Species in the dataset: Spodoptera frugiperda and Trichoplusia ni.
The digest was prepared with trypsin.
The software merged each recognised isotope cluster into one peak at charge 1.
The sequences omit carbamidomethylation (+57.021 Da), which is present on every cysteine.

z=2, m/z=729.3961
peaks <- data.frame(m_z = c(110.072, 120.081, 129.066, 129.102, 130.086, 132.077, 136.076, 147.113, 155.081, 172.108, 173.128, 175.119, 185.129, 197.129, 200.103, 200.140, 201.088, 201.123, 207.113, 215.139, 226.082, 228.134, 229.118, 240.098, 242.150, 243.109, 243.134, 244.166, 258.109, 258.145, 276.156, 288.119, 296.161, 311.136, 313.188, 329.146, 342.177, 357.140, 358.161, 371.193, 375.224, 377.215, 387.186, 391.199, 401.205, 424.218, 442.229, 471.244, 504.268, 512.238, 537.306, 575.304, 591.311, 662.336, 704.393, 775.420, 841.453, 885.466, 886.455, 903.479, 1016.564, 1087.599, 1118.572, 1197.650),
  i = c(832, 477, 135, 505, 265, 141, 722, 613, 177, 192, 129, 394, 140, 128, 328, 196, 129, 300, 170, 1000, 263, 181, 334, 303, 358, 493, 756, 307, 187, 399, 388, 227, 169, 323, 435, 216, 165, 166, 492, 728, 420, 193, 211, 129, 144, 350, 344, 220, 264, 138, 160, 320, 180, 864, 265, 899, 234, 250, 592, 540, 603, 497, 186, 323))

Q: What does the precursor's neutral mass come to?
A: 1456.778 Da, i.e. (m/z − 1.00728) × 2.

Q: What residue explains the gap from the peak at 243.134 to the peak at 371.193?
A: gap=128.059; residue=glutamine (Q); residue mass=128.059

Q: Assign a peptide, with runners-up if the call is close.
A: LEQALQLSAEVEK (99%)

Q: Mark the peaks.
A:
mz,ion
147.113,y1
276.156,y2
375.224,y3
504.268,y4
575.304,y5
662.336,y6
775.420,y7
903.479,y8
1016.564,y9
1087.599,y10
243.134,b2
371.193,b3
442.229,b4
129.102,y1-H2O
130.086,y1-NH3
258.145,y2-H2O
885.466,y8-H2O
886.455,y8-NH3
1197.650,y11-H2O
424.218,b4-H2O
537.306,b5-H2O
215.139,a2
172.108,internal-QA-CO
173.128,internal-LS-CO
185.129,internal-AL
200.103,internal-QA
201.088,internal-AE
201.123,internal-LS
229.118,internal-EV
240.098,internal-EQ-H2O
242.150,internal-LQ
258.109,internal-EQ
288.119,internal-SAE
311.136,internal-EQA-H2O
313.188,internal-QAL
329.146,internal-EQA
358.161,internal-EVE
387.186,internal-SAEV
401.205,internal-LSAE

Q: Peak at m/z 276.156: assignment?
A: m/z 276.156 represents y2, namely the last 2 residues (EK), charge 1+.

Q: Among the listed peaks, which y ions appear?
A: y1, y2, y3, y4, y5, y6, y7, y8, y9 and y10.

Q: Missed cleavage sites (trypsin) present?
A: No site was missed.

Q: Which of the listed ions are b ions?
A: b2, b3 and b4.